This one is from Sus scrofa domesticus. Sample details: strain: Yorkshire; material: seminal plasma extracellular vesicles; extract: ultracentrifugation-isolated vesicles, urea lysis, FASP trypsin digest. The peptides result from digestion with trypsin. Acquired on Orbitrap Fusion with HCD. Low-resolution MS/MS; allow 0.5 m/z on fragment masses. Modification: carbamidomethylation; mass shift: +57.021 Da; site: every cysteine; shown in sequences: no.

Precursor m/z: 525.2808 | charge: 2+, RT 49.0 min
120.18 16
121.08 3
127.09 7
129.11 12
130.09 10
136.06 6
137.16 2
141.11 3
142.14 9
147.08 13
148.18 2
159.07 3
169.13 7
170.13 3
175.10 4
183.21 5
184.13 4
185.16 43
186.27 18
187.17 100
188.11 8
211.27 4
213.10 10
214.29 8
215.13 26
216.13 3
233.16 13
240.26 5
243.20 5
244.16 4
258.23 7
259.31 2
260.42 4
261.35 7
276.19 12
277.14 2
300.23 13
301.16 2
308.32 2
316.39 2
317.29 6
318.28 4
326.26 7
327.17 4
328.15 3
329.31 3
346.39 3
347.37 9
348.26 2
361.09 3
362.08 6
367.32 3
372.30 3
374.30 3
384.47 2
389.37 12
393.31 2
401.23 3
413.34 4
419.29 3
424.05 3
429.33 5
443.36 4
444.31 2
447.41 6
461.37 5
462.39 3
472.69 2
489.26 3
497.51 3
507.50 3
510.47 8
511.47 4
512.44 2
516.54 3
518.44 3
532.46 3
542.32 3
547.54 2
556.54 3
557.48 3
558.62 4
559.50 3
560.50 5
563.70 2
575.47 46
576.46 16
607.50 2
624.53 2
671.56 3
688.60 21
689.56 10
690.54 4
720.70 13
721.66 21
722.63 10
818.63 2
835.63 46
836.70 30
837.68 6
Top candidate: DVFLGELEK
ID confidence: firm
Formula: C48H76N10O16; Precursor mass error: +2.8 ppm; Bonds covered: 7 of 8
Ions assigned: immonium F (120.18), y1-H2O (129.11), y1 (147.08), a2 (187.17), b2 (215.13), y2 (276.19), y3 (389.37), y4 (518.44), b5 (532.46), y5 (575.47), y5 13C (576.46), y6 (688.60), y6 13C (689.56), y7 (835.63), y7 13C (836.70)